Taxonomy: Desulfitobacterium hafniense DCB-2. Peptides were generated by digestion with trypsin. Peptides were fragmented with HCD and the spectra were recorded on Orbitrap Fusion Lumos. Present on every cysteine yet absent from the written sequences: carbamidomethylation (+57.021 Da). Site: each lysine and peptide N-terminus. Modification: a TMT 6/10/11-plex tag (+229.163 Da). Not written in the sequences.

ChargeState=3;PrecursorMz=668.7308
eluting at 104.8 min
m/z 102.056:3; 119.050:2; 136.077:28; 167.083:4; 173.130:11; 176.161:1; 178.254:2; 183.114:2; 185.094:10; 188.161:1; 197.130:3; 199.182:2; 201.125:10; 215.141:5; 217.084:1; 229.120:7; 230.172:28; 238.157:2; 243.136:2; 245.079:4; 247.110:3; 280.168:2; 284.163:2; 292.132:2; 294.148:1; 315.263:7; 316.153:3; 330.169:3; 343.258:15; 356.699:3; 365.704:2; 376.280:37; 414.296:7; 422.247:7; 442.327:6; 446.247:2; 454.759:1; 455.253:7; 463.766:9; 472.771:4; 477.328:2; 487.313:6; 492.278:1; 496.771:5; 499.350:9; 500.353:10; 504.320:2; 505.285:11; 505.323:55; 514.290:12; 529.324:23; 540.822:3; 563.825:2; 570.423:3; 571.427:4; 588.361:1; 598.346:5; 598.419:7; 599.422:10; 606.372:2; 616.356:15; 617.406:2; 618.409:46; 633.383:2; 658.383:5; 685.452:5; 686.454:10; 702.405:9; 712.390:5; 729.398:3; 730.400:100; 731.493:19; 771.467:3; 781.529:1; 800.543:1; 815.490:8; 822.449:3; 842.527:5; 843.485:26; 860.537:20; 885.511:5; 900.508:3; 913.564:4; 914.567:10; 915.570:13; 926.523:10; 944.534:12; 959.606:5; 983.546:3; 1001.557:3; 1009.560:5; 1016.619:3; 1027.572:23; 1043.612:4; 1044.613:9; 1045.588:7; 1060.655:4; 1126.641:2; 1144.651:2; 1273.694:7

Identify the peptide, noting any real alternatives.
LADSNLTTVEILEK
Confidence: near certain

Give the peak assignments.
376.280: y1, 505.323: y2, 618.409: y3, 731.493: y4, 860.537: y5, 959.606: y6, 1060.655: y7, 343.258: b1, 414.296: b2, 529.324: b3, 616.356: b4, 730.400: b5, 843.485: b6, 944.534: b7, 1045.588: b8, 1144.651: b9, 1273.694: b10, 487.313: y2-H2O, 842.527: y5-H2O, 598.346: b4-H2O, 712.390: b5-H2O, 926.523: b7-H2O, 1027.572: b8-H2O, 1126.641: b9-H2O, 315.263: a1, 588.361: a4, 702.405: a5, 815.490: a6, 173.130: int(TV-CO), 183.114: int(TV-H2O), 197.130: int(LT-H2O), 201.125: int(TV), 215.141: int(LT), 229.120: int(VE), 243.136: int(EI), 330.169: int(TVE), 102.056: imm E, 230.172: tag ion

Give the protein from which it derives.
Methyl-accepting chemotaxis sensory transducer (Dhaf_4430, B8FVN3), residues 516 to 529.